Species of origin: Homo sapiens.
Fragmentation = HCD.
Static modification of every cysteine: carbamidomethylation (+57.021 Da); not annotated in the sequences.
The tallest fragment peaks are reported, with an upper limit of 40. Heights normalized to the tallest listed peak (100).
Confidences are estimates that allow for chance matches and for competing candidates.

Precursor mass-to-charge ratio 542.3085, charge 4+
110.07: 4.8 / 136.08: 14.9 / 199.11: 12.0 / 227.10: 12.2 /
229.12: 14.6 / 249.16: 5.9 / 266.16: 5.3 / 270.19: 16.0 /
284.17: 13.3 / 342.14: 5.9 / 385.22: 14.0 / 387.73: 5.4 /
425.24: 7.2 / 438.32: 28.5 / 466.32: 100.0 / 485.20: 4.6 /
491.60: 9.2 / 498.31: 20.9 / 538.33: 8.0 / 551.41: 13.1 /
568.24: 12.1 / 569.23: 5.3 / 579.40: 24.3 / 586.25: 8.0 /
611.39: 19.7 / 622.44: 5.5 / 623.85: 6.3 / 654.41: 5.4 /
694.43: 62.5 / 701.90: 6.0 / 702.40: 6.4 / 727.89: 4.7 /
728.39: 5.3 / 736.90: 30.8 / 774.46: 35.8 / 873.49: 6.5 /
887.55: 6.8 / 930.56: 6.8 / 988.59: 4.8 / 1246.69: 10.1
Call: RLPVIDPESGNTLYILTHK - firm
Mods: none
From protein: 5'-AMP-activated protein kinase subunit gamma-1 (PRKAG1, P54619)
Residues: 152-170
Species: Homo sapiens
Measured neutral mass: 2165.205 Da
Peak annotations:
b4: 466.32
b6: 694.43
y6: 774.46
y13^2: 736.90
a4: 438.32
b5: 579.40
y4: 498.31
y5: 611.39
b2: 270.19
Y immonium: 136.08
int ID: 229.12
y3: 385.22
y2: 284.17
a5: 551.41
int PE: 227.10
int PE-28: 199.11
y11: 1246.69
y13^3: 491.60
int PESGNT: 586.25
int PVID: 425.24
y7: 887.55
y11^2: 623.85
y6^2: 387.73
y2-18: 266.16
y13-17^2: 728.39
H immonium: 110.07
y8: 988.59
y13-18^2: 727.89
int PESGN: 485.20